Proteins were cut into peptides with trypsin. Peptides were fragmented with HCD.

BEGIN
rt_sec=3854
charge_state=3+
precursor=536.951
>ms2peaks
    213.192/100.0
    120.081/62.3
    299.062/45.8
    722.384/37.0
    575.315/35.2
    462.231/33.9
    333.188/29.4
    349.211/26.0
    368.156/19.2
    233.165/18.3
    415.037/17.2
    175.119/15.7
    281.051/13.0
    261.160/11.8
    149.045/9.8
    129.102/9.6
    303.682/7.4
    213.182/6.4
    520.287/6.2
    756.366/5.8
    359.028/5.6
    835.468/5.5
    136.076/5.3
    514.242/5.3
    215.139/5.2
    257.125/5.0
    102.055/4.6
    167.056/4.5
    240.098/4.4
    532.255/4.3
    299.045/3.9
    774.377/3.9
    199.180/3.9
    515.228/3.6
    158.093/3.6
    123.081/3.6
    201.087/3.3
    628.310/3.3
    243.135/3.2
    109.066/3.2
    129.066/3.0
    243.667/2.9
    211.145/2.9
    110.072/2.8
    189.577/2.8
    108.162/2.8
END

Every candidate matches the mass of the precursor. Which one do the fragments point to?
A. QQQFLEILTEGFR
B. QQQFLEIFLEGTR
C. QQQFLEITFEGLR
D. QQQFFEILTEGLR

B. Looking at matched b and y ions, we get 6 for A, 9 for B, 6 for C and 4 for D.

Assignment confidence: high
Peak assignments:
102.055: imm. E
120.081: imm. F
158.093: y1-NH3
175.119: y1
215.139: internal LE-CO
233.165: internal FL-CO
240.098: b2-NH3
243.135: internal LE
257.125: b2
261.160: internal FL
333.188: y3
368.156: b3-NH3
462.231: y4
514.242: b4-H2O
515.228: b4-NH3
532.255: b4
575.315: y5
628.310: b5-NH3
722.384: y6
756.366: b6-H2O
774.377: b6
835.468: y7